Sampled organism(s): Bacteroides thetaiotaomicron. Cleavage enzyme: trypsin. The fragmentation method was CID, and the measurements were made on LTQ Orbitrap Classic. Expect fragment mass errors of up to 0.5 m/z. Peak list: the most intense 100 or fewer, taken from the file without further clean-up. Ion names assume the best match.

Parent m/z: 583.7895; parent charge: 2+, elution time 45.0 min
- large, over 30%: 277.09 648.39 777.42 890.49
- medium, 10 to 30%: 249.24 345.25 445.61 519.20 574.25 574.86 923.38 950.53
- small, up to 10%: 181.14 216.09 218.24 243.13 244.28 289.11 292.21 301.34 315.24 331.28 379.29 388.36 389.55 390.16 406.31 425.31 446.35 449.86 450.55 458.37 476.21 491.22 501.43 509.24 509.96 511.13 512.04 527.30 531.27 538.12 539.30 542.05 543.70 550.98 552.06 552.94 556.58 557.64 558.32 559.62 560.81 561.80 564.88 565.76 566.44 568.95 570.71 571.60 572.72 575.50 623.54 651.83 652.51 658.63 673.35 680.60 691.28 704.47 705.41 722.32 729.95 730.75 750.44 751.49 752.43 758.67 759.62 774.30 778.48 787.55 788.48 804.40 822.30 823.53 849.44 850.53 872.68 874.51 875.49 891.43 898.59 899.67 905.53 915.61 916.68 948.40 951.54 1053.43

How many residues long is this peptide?
The peptide has 10 residues.

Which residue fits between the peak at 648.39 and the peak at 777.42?
The residue mass of glutamate (E) is 129.04, which matches the gap of 129.03.

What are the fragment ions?
890.49 is y8, 777.42 is y7, 648.39 is y6, 277.09 is b2, 574.86 is parent-H2O 2+, 249.24 is a2, 574.25 is y5-NH3, 445.61 is y8 2+, 345.25 is y3, 519.20 is b4, 923.38 is b8, 822.30 is b7, 390.16 is b3, 891.43 is y8 isotope, 244.28 is y2, 476.21 is y4, 491.22 is a4, 905.53 is b8-H2O, 691.28 is b6, 1053.43 is y9, 527.30 is y9 2+, 778.48 is y7 isotope

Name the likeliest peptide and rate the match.
- LYIEGDMTPK (99%)

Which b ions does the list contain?
b2, b3, b4, b6, b7 and b8.

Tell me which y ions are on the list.
y2, y3, y4, y6, y7, y8 and y9.